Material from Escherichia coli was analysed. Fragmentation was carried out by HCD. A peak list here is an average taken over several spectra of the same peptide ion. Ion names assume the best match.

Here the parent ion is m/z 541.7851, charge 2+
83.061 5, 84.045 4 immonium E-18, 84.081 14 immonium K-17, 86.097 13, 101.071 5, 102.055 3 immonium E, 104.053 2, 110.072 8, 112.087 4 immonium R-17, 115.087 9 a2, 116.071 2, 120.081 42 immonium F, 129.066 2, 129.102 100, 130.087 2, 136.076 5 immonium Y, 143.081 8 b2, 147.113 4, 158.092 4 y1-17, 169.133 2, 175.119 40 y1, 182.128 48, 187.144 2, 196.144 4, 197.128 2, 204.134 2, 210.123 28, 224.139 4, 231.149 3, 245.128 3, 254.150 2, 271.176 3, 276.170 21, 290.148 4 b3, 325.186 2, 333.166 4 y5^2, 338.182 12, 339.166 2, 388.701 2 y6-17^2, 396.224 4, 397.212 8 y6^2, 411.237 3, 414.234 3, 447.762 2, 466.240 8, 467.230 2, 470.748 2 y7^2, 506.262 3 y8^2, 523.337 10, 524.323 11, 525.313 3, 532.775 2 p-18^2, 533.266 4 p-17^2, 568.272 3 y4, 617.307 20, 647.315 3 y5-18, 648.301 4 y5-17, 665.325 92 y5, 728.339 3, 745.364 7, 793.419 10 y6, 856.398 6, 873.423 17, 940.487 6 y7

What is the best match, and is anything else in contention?
- AAFKPTYER - 0.99

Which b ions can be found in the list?
b2 and b3.